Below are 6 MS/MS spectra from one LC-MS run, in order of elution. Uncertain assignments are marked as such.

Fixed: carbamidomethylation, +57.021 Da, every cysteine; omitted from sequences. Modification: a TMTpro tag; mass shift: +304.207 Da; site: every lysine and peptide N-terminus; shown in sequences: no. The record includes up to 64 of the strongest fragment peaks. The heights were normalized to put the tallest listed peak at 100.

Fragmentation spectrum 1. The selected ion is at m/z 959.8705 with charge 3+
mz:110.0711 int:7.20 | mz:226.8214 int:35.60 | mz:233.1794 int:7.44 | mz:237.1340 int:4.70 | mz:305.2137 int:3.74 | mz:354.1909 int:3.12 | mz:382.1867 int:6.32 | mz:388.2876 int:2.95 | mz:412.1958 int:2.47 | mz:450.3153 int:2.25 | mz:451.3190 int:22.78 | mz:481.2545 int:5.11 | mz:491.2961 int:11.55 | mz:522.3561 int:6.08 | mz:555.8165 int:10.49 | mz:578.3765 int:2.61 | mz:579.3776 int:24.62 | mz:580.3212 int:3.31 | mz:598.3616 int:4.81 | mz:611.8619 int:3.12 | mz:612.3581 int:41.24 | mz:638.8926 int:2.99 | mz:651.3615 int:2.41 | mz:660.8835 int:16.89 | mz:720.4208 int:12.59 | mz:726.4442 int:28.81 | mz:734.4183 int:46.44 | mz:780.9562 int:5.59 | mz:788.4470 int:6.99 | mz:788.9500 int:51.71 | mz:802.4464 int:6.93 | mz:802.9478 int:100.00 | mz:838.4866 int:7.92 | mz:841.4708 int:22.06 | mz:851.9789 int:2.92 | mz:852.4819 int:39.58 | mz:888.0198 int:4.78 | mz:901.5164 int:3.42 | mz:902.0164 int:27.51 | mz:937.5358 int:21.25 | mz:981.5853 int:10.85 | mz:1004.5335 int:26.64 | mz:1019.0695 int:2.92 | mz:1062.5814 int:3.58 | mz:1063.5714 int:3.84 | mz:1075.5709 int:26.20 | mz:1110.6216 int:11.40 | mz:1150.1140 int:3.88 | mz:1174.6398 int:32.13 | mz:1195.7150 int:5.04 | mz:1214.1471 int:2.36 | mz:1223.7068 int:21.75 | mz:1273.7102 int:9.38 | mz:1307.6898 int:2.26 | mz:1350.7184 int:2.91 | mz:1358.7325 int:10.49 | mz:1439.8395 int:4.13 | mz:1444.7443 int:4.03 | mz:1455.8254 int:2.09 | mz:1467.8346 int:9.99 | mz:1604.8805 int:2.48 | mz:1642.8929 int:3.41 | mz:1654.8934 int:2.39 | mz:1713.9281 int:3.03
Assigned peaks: {"451.3190": "y1 +K", "522.3561": "y2 +A", "579.3776": "y3 +G", "726.4442": "y4 +F", "841.4708": "y5 +D", "1004.5335": "y6 +Y", "1075.5709": "y7 +A", "1174.6398": "y8 +V", "1273.7102": "y9 +V", "1654.8934": "y12 +PFH", "981.5853": "b3 +KED", "491.2961": "b3^2", "1110.6216": "b4 +E", "555.8165": "b4^2", "1223.7068": "b5 +L", "612.3581": "b5^2", "660.8835": "b6^2 +P", "1467.8346": "b7 +F", "734.4183": "b7^2", "1604.8805": "b8 +H", "802.9478": "b8^2", "852.4819": "b9^2 +V", "902.0164": "b10^2 +V", "937.5358": "b11^2 +A", "1019.0695": "b12^2 +Y", "1150.1140": "b14^2 +DF", "1214.1471": "b16^2 +GA", "1195.7150": "a5", "1439.8395": "a7", "237.1340": "int. HV", "382.1867": "int. PFH", "481.2545": "int. PFHV", "580.3212": "int. PFHVV", "651.3615": "int. PFHVVA", "110.0711": "immonium H", "305.2137": "cleaved tag"}
Putative peptide: KEDELPFHVVAYDFGAK
Posterior probability: 0.99
Precursor mass error: +0.1 ppm | Matched intensity: 75% | Bond coverage: 14 of 16 | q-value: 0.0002

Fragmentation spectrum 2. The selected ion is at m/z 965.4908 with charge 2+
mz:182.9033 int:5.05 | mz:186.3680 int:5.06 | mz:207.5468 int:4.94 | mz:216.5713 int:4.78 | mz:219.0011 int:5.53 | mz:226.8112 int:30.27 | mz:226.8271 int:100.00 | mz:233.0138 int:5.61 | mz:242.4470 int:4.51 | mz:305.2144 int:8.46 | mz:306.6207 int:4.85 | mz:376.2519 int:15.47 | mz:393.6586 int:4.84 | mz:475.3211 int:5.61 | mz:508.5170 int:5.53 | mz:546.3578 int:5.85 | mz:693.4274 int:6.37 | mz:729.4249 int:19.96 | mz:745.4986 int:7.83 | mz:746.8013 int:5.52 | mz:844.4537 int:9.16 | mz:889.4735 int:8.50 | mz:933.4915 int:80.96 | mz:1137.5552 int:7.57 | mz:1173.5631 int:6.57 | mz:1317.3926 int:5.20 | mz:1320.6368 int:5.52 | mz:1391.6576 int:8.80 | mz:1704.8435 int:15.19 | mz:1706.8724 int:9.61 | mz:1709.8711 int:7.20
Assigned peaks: {"729.4249": "y7", "844.4537": "y8 +D", "376.2519": "b1 +A", "475.3211": "b2 +V", "546.3578": "b3 +A", "693.4274": "b4 +F", "1173.5631": "y11-CH4SO", "1391.6576": "y13-CH4SO", "1137.5552": "b8-CH4SO", "933.4915": "p-CH4SO^2", "305.2144": "cleaved tag"}
Putative peptide: AVAFM(ox)MDDALLAGER
Posterior probability: 0.50
Alternative assignments: AVAFMM(ox)DDALLAGER (prob. 0.40)

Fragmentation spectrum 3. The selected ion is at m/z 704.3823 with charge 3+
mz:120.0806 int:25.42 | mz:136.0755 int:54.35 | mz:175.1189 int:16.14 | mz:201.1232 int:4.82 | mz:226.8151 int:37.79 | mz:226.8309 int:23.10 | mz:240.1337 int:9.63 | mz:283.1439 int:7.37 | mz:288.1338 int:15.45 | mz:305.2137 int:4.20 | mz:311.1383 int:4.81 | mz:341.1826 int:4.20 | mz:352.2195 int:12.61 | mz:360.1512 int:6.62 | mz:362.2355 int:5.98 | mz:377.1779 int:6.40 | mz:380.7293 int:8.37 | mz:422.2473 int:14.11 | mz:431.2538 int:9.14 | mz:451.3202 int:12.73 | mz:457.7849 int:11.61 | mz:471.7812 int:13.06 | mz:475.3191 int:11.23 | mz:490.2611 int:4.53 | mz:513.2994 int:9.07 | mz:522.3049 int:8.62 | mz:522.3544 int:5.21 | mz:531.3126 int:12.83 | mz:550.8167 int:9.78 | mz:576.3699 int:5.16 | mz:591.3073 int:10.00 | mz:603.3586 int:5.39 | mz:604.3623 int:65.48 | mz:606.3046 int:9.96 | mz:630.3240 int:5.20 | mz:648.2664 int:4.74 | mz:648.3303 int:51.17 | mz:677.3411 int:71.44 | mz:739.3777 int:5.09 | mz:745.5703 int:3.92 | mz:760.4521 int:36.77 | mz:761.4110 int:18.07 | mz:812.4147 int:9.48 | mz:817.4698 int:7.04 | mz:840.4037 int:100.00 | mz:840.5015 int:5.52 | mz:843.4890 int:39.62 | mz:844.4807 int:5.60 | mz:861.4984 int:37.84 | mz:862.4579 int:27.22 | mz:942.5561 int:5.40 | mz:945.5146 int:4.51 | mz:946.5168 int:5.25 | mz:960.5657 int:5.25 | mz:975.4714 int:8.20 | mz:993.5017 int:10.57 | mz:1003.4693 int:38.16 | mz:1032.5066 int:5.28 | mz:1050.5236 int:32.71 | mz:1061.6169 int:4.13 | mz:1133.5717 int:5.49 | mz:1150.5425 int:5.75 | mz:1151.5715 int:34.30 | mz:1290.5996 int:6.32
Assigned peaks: {"175.1189": "y1 +R", "377.1779": "y3 +SD", "490.2611": "y4 +L", "591.3073": "y5 +T", "648.3303": "y6 +G", "761.4110": "y7 +L", "862.4579": "y8 +T", "993.5017": "y9 +M", "1050.5236": "y10 +G", "1151.5715": "y11 +T", "362.2355": "b1 +G", "475.3191": "b2 +L", "604.3623": "b3 +E", "760.4521": "b5 +VG", "861.4984": "b6 +T", "960.5657": "b7 +V", "1061.6169": "b8 +T", "360.1512": "y3-NH3", "630.3240": "y6-H2O", "1032.5066": "y10-H2O", "843.4890": "b6-H2O", "942.5561": "b7-H2O", "576.3699": "a3", "201.1232": "int. TV", "305.2137": "cleaved tag"}
Putative peptide: GLEVGTVTGMTLGTLSDR
Posterior probability: 0.99
Precursor mass error: -0.7 ppm | Matched intensity: 43% | Bond coverage: 15 of 17 | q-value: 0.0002

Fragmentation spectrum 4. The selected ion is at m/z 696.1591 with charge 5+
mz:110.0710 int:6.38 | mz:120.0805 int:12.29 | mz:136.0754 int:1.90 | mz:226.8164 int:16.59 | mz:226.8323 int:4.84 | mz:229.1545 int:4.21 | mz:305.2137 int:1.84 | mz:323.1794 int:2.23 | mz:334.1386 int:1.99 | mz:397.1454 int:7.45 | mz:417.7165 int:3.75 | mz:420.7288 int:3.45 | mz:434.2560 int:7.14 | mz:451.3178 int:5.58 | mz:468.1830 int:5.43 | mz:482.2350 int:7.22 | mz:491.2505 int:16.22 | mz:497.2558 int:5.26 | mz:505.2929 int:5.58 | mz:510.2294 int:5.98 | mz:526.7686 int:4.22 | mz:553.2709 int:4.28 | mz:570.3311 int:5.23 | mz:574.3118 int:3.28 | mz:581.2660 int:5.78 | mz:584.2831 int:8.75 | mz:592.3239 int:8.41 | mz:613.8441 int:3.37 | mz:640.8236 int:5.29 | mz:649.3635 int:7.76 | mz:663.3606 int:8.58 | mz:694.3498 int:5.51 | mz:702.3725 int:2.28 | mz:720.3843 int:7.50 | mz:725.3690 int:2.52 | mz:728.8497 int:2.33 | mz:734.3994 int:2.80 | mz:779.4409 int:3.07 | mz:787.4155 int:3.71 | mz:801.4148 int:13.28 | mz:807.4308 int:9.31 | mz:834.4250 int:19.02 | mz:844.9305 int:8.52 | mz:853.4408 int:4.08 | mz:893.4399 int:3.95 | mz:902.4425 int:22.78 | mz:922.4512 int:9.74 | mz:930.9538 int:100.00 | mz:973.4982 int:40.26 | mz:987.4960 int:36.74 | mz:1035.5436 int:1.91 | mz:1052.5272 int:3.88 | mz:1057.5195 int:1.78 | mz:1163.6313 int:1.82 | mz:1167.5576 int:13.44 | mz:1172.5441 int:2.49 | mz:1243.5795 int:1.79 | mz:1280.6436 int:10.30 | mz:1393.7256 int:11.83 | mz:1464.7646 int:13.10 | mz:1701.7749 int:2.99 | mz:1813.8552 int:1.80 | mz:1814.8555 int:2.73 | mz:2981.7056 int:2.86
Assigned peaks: {"497.2558": "y4", "725.3690": "y6 +LD", "1057.5195": "y9 +NAF", "1172.5441": "y10 +D", "1243.5795": "y11 +A", "728.8497": "y13^2 +NV", "592.3239": "b3 +TAD", "570.3311": "b5^2 +KD", "613.8441": "b6^2 +S", "649.3635": "b7^2 +A", "807.4308": "b10^2 +TSQ", "987.4960": "y17-H2O^2", "574.3118": "b3-H2O", "734.3994": "b9-H2O^2", "110.0710": "immonium H", "120.0805": "immonium F", "305.2137": "cleaved tag"}
Putative peptide: TADKDSATSQFFINVADNAFLDHGQR
Posterior probability: 0.90
Precursor mass error: -0.8 ppm | Matched intensity: 20% | Bond coverage: 11 of 25 | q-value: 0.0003

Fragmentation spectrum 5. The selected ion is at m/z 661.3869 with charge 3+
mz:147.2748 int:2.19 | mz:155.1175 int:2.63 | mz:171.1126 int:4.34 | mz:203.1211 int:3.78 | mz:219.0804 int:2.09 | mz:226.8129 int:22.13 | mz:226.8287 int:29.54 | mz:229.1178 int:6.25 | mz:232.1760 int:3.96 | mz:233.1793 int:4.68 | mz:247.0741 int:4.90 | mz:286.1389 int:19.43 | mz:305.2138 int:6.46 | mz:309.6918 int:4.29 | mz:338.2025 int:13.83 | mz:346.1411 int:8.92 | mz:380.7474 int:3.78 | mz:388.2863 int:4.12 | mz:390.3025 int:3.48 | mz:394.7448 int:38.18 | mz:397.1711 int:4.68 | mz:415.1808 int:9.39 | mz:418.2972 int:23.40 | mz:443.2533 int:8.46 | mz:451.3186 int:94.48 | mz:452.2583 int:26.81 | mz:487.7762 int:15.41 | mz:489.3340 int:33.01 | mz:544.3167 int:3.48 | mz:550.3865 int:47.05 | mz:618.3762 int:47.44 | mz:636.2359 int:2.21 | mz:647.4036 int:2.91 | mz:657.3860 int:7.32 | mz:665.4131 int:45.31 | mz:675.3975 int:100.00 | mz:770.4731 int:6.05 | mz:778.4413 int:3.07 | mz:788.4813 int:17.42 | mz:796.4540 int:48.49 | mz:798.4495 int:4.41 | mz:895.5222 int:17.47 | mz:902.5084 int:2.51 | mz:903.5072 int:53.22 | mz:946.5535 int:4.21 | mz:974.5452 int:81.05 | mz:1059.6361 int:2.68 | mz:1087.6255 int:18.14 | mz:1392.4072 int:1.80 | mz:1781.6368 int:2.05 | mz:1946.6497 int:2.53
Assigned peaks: {"451.3186": "y1 +K", "550.3865": "y2 +V", "665.4131": "y3 +D", "796.4540": "y4 +M", "895.5222": "y5 +V", "418.2972": "b1 +L", "489.3340": "b2 +A", "618.3762": "b3 +E", "675.3975": "b4 +G", "788.4813": "b5 +L", "903.5072": "b6 +D", "974.5452": "b7 +A", "1087.6255": "b8 +L", "647.4036": "y3-H2O", "778.4413": "y4-H2O", "657.3860": "b4-H2O", "770.4731": "b5-H2O", "390.3025": "a1", "946.5535": "a7", "1059.6361": "a8", "171.1126": "int. GL", "219.0804": "int. MD-CO", "229.1178": "int. LD", "247.0741": "int. MD", "286.1389": "int. GLD", "346.1411": "int. VMD", "415.1808": "int. EGLD", "305.2138": "cleaved tag"}
Putative peptide: LAEGLDALVMDVK
Posterior probability: 0.99
Precursor mass error: -1.3 ppm | Matched intensity: 78% | Bond coverage: 12 of 12 | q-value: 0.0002

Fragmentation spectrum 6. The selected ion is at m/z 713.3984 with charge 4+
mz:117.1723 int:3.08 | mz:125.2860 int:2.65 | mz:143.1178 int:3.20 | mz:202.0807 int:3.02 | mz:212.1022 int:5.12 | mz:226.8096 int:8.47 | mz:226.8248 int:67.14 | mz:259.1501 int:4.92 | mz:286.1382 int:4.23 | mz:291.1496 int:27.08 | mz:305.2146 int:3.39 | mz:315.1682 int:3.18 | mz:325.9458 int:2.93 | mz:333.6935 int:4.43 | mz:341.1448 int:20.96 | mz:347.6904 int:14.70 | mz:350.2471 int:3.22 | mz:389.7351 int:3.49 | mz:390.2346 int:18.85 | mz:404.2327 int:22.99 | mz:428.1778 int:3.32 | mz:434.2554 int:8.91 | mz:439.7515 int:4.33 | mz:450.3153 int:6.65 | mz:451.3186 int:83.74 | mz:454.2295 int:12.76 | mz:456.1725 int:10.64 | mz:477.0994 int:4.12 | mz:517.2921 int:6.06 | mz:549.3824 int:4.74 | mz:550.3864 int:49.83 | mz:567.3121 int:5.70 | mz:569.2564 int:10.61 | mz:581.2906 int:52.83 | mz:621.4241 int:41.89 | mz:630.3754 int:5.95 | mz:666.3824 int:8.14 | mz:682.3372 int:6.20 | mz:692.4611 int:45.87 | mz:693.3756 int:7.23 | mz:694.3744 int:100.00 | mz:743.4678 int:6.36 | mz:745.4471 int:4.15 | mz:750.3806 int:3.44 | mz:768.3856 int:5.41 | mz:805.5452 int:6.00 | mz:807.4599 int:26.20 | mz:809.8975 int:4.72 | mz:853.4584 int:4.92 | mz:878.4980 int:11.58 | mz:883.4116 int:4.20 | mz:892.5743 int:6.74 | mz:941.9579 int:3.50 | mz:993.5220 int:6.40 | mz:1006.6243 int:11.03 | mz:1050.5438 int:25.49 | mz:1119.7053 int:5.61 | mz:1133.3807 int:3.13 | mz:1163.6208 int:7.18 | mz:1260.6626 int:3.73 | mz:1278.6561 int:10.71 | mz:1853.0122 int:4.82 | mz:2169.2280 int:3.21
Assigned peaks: {"451.3186": "y1 +K", "550.3864": "y2 +V", "621.4241": "y3 +A", "692.4611": "y4 +A", "805.5452": "y5 +L", "892.5743": "y6 +S", "1006.6243": "y7 +N", "1119.7053": "y8 +L", "434.2554": "b1 +E", "581.2906": "b2 +M(ox)", "694.3744": "b3 +L", "807.4599": "b4 +I", "878.4980": "b5 +A", "993.5220": "b6 +D", "1050.5438": "b7 +G", "1163.6208": "b8 +I", "1278.6561": "b9 +D", "517.2921": "b2-CH4SO", "630.3754": "b3-CH4SO", "666.3824": "a3", "202.0807": "int. NS", "212.1022": "int. PN", "286.1382": "int. DGI", "315.1682": "int. LNS", "341.1448": "int. PNE", "454.2295": "int. PNEL", "456.1725": "int. DPNE", "567.3121": "int. PNELL", "305.2146": "cleaved tag"}
Putative peptide: EM(ox)LIADGIDPNELLNSLAAVK
Posterior probability: 0.99
Precursor mass error: -2.1 ppm | Matched intensity: 67% | Bond coverage: 17 of 20 | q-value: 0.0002

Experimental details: Protease for the digest: trypsin. The spectra were recorded on Orbitrap Fusion Lumos.